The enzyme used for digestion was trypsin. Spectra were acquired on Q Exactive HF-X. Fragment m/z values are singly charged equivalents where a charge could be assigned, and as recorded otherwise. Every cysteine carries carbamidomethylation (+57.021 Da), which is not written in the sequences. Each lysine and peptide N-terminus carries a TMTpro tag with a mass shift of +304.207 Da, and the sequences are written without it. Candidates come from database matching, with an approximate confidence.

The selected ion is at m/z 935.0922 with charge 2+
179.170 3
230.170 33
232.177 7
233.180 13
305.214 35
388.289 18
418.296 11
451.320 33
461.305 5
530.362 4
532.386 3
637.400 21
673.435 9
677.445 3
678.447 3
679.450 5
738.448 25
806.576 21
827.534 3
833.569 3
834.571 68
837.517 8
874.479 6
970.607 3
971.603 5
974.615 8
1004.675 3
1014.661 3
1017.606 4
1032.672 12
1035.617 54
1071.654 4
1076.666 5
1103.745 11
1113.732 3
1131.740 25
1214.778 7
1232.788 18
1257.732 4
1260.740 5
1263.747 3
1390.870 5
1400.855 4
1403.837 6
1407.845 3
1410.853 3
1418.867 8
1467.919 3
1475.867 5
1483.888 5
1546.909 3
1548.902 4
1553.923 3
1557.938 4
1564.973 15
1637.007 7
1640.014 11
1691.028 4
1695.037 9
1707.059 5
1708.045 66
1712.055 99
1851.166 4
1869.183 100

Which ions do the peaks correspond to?
451.32 y_1 +K
637.40 y_2 +W
738.45 y_3 +T
837.52 y_4 +V
1035.62 y_6 +PT
1467.92 y_7 +K
834.57 b_2 +PK
1032.67 b_4 +PT
1131.74 b_5 +V
1232.79 b_6 +T
1418.87 b_7 +W
1017.61 y_6-H2O
1014.66 b_4-H2O
1113.73 b_5-H2O
1214.78 b_6-H2O
1400.86 b_7-H2O
806.58 a_2
1004.68 a_4
1103.75 a_5
1390.87 a_7
1869.18 p
305.21 cleaved tag

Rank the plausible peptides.
- PKPTVTWK, 99%

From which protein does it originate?
Titin (TTN, Q8WZ42), residues 22020 to 22027.

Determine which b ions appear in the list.
b2, b4, b5, b6 and b7.

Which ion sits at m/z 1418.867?
Identity of m/z 1418.867: b_7 - the first 7 residues (PKPTVTW), charge 1+.

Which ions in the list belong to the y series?
y1, y2, y3, y4, y6 and y7.